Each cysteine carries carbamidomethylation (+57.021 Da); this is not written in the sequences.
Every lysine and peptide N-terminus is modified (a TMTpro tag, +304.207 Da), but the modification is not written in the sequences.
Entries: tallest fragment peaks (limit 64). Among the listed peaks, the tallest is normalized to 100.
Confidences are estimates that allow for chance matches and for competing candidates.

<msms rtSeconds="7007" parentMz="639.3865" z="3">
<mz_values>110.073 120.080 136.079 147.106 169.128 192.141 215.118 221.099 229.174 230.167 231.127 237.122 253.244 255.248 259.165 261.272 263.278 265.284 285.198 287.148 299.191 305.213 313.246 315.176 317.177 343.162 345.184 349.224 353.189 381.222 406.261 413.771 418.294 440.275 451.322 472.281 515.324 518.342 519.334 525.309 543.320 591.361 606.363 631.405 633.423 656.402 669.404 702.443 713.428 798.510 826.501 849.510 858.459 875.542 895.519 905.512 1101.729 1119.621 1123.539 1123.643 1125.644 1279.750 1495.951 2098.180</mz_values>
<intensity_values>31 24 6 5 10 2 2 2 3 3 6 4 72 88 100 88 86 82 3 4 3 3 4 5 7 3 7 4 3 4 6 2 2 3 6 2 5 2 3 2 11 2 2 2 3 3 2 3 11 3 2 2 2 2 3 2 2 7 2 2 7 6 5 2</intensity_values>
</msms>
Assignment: THLGLPVFNT(-18.01)VK
Chance of being right: 35%
Precursor neutral mass: 1915.138 Da
Identified fragments: imm. H 110.073 | imm. F 120.080 | cleaved tag 305.213 | b1 406.261 | y1 451.322 | a2 515.324 | b2-H2O 525.309 | b2 543.320 | y3 633.423 | b3 656.402 | b4 713.428 | a5 798.510 | b5 826.501

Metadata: Organism of origin: Cricetulus griseus. Sample conditions: run type: fraction series; strain: CHO-K1 GS; material: cells; extract: tryptic peptides, high pH reversed-phase fraction; fraction: fraction 4. Cleaved with trypsin. Data were collected on timsTOF Pro.